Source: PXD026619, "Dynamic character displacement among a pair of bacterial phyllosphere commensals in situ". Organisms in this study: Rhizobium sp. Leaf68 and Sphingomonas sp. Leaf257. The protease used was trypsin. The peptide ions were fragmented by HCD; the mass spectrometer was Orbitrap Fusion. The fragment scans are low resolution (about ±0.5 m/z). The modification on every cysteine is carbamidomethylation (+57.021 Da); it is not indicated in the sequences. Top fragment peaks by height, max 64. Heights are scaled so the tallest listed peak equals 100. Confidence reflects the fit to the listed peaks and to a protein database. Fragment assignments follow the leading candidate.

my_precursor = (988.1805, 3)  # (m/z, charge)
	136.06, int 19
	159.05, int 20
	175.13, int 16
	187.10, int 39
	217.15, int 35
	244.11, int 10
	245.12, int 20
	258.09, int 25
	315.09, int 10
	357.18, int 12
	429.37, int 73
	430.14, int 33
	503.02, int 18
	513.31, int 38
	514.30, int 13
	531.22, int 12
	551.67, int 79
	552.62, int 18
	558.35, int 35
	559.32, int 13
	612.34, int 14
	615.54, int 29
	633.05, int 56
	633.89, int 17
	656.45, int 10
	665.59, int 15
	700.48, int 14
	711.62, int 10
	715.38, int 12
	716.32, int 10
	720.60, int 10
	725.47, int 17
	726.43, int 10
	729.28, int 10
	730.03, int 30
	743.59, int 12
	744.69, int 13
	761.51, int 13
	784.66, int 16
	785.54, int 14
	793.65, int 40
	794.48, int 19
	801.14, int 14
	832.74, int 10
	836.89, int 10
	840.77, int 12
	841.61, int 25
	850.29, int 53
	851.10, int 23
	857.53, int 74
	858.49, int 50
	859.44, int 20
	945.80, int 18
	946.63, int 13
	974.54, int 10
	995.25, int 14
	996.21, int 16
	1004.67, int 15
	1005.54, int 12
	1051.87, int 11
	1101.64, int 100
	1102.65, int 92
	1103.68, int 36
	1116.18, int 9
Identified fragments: 136.06 -> Imm-Y, 159.05 -> a(2), 175.13 -> y(1), 187.10 -> b(2), 258.09 -> b(3), 315.09 -> b(4), 429.37 -> y(8)²⁺, 503.02 -> y(9)²⁺ or y(13)³⁺, 531.22 -> b(6), 558.35 -> y(5), 559.32 -> y(5) iso1, 615.54 -> b(12)²⁺, 633.05 -> y(11)²⁺, 715.38 -> b(8)-H2O, 720.60 -> b(14)-H2O²⁺, 729.28 -> b(14)²⁺, 793.65 -> b(15)²⁺, 850.29 -> b(16)²⁺, 857.53 -> y(8), 858.49 -> y(8) iso1, 945.80 -> y(16)²⁺, 974.54 -> b(10), 995.25 -> y(17)²⁺, 1004.67 -> y(9), 1005.54 -> y(9) iso1, 1051.87 -> y(18)²⁺, 1101.64 -> y(10)
Plausible peptides:
1. DAAGDTTTQIVRVEQLYPFPSDALAKR, very high
Error: +0.0 ppm
Bond coverage: 16 of 26
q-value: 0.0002
Precursor neutral mass: 2961.520 Da
Stretches of unproven order: D1-A2, D5-T6, T7-Q9, V13-E14, P20-D22, A23-K26